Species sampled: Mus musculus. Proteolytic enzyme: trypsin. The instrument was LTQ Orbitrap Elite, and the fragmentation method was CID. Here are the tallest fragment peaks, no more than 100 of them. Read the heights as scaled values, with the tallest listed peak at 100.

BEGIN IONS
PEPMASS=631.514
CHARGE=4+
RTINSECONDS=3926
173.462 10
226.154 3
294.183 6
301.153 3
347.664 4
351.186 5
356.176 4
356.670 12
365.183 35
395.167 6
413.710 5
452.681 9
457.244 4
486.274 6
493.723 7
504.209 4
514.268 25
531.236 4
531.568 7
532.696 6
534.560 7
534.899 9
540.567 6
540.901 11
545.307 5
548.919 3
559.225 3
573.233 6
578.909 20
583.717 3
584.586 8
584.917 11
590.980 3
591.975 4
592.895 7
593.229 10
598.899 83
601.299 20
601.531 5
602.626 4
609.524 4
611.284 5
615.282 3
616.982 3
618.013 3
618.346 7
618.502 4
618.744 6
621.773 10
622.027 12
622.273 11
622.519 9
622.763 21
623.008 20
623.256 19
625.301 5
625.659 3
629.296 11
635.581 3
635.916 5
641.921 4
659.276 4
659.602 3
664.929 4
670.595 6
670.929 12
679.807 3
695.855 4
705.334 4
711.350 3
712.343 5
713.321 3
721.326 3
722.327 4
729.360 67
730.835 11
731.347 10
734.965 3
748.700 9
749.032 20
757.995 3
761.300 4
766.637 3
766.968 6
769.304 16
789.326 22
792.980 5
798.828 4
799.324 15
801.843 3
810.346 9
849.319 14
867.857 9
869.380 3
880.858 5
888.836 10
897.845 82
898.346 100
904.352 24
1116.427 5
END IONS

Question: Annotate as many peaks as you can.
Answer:
- y14++ 13C, 898.346
- y14+++, 598.899
- y14++, 897.845
- b6, 729.360
- b6++, 365.183
- y4, 514.268
- y7, 904.352
- y6, 789.326
- b14+++, 578.909
- b5, 601.299
- y12++, 769.304
- y13++, 849.319
- b6-NH3++, 356.670
- b16+++ 13C, 670.929
- y5, 629.296
- y14-H2O++, 888.836
- b13++, 810.346
- b14++, 867.857
- y7++, 452.681
- b8++, 493.723
- y18+++ 13C, 766.968
- b16+++, 670.595
- y8++, 532.696
- b4, 486.274
- y6++, 395.167
- y2, 294.183
- b13+++, 540.567
- b7++, 413.710
- b19+++, 792.980
- y5-H2O, 611.284
- b6-H2O++, 356.176
- y3, 457.244
- internal PYDQ, 504.209
- b12-H2O++, 721.326
- y18+++, 766.637
- b10++, 615.282
- b11++, 679.807
- b5++, 301.153
- b6-H2O, 711.350
- b2, 226.154

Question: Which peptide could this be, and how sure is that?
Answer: KPPYDQPC(cam)DKETC(cam)DC(cam)DGYFK
Estimated confidence: 99%

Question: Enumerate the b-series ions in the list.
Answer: b2, b4, b5, b6, b7, b8, b10, b11, b13, b14, b16 and b19.

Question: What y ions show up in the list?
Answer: y2, y3, y4, y5, y6, y7, y8, y12, y13, y14 and y18.

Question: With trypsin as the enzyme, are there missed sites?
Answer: Uncut after K10; total 1.